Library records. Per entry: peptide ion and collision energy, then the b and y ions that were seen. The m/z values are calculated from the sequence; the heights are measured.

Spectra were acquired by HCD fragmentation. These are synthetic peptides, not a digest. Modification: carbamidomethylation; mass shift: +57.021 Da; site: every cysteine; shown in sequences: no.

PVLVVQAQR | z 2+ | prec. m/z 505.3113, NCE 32
912.562 | 20 y(8)
813.494 | 100 y(7)
700.410 | 49 y(6)
601.342 | 45 y(5)
502.273 | 16 y(4)
409.281 | 6 b(4)
374.215 | 6 y(3)
310.213 | 25 b(3)
303.178 | 2 y(2)
197.128 | 49 b(2)
175.119 | 8 y(1)

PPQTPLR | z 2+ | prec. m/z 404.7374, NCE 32
711.415 | 100 y(6)
634.356 | 3 b(6)
614.362 | 40 y(5)
486.303 | 44 y(4)
424.219 | 4 b(4)
385.256 | 21 y(3)
356.211 | 98 y(6)(2+)
323.171 | 2 b(3)
307.685 | 1 y(5)(2+)
288.203 | 2 y(2)
195.113 | 5 b(2)
175.119 | 17 y(1)

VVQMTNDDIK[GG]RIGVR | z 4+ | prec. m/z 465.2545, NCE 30
830.433 | 6 y(13)(2+)
766.404 | 100 y(12)(2+)
700.884 | 95 y(11)(2+)
650.360 | 61 y(10)(2+)
593.339 | 49 y(9)(2+)
535.825 | 45 y(8)(2+)
478.312 | 34 y(7)(2+)
467.592 | 5 y(11)(3+)
421.770 | 13 y(6)(2+)
331.209 | 4 y(3)
327.203 | 13 b(3)
300.701 | 6 y(5)(2+)
199.144 | 21 b(2)
175.119 | 12 y(1)

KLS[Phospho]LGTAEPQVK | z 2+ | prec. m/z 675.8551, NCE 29
1204.597 | 7 b(11)
1109.524 | 14 y(10)
1105.529 | 17 b(10)
942.525 | 39 y(9)
880.418 | 36 b(8)
829.441 | 50 y(8)
772.420 | 11 y(7)
671.372 | 10 y(6)
600.335 | 10 y(5)
471.293 | 100 y(4)
246.181 | 28 y(2)
242.186 | 51 b(2)
147.113 | 32 y(1)

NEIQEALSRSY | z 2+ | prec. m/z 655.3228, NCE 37
1195.595 | 2 y(10)
1066.553 | 44 y(9)
953.469 | 90 y(8)
825.410 | 68 y(7)
696.367 | 64 y(6)
625.330 | 27 y(5)
512.246 | 35 y(4)
485.235 | 2 b(4)
425.214 | 11 y(3)
357.177 | 28 b(3)
269.113 | 5 y(2)
244.093 | 100 b(2)
182.081 | 4 y(1)

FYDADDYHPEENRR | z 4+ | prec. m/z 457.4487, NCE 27
800.401 | 3 y(6)
758.824 | 35 y(12)(2+)
701.311 | 51 y(11)(2+)
665.792 | 100 y(10)(2+)
608.279 | 47 y(9)(2+)
560.573 | 7 y(13)(3+)
550.765 | 46 y(8)(2+)
506.219 | 36 y(12)(3+)
469.234 | 28 y(7)(2+)
467.876 | 24 y(11)(3+)
445.263 | 2 y(3)
444.197 | 14 y(10)(3+)
426.166 | 4 b(3)
405.855 | 7 y(9)(3+)
400.704 | 65 y(6)(2+)
367.513 | 10 y(8)(3+)
352.178 | 1 y(5)(2+)
313.158 | 4 y(7)(3+)
311.139 | 9 b(2)
287.656 | 4 y(4)(2+)
223.135 | 11 y(3)(2+)
175.119 | 5 y(1)

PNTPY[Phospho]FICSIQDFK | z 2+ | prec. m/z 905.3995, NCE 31
1598.696 | 7 y(12)
1497.648 | 47 y(11)
1401.591 | 2 b(11)
1400.596 | 11 y(10)
1157.566 | 25 y(9)
1073.416 | 2 b(8)
1010.498 | 23 y(8)
913.386 | 2 b(7)
897.413 | 47 y(7)
799.852 | 21 y(12)(2+)
749.328 | 100 y(11)(2+)
737.383 | 26 y(6)
653.233 | 3 b(5)
650.351 | 8 y(5)
537.267 | 21 y(4)
409.208 | 17 y(3)
313.151 | 57 b(3)
294.181 | 43 y(2)
212.103 | 60 b(2)
147.113 | 15 y(1)

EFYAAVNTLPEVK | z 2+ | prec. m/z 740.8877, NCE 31
1204.657 | 18 y(11)
1041.594 | 29 y(10)
970.557 | 40 y(9)
899.520 | 36 y(8)
800.451 | 43 y(7)
686.408 | 11 y(6)
681.324 | 3 b(6)
585.361 | 8 y(5)
582.256 | 8 b(5)
511.219 | 8 b(4)
472.277 | 100 y(4)
440.182 | 15 b(3)
375.224 | 2 y(3)
277.118 | 34 b(2)
246.181 | 15 y(2)
147.113 | 12 y(1)